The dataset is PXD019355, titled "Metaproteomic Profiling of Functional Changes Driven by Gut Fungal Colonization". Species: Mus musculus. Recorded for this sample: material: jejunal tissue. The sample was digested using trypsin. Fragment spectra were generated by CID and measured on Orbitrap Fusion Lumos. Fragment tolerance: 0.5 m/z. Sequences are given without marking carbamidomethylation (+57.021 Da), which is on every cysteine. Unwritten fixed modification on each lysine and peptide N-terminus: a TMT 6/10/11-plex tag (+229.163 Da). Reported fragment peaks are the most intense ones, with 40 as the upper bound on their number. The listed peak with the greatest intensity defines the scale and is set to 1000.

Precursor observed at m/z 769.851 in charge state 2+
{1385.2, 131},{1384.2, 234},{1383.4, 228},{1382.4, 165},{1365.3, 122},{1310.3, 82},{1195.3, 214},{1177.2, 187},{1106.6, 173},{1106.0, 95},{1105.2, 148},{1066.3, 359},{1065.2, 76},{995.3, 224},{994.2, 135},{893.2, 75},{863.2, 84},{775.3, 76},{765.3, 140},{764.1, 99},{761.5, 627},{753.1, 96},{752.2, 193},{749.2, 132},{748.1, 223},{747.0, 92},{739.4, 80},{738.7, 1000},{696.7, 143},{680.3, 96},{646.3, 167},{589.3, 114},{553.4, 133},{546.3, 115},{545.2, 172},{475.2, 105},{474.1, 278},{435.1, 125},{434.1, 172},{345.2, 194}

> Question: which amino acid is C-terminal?
It is arginine (R).

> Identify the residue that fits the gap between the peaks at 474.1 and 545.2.
Spacing 71.1 -> alanine (A), residue mass 71.0.

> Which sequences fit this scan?
DEATESNEAMGR (confidence 99%)

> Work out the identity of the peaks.
- b1, 345.2
- y4, 434.1
- b2, 474.1
- b2+i, 475.2
- b3, 545.2
- b4, 646.3
- p-17(2+), 761.5
- y7, 764.1
- b5, 775.3
- y8, 893.2
- y9, 994.2
- y10, 1065.2
- b8, 1105.2

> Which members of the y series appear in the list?
y4, y7, y8, y9 and y10.